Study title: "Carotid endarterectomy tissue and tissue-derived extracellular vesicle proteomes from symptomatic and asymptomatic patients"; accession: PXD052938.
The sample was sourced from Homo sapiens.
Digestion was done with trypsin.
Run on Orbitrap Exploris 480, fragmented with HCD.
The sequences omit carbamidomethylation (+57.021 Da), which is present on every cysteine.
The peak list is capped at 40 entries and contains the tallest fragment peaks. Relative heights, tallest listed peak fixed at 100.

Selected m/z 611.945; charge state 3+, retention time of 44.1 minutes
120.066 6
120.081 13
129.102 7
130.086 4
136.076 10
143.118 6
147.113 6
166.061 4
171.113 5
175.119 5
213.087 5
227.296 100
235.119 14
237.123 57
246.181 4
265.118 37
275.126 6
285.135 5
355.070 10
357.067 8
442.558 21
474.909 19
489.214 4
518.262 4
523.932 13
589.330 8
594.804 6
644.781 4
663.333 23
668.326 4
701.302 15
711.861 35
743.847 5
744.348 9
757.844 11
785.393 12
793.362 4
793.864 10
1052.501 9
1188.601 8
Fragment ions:
120.066 y1
120.081 F immonium
136.076 Y immonium
275.126 b2
489.214 b8++
701.302 b12++
757.844 b13++
793.362 b14++
Sequence: HHSDLYSHYFGGLAET (fairly confident, 90%)
Molecular formula: C83H112N22O26
Intensity explained: 13%
Bonds covered: 6 of 15
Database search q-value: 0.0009
Protein: Amine oxidase [copper-containing] 3 (AOC3, Q16853)
Species: Homo sapiens
Neutral mass: 1832.813 Da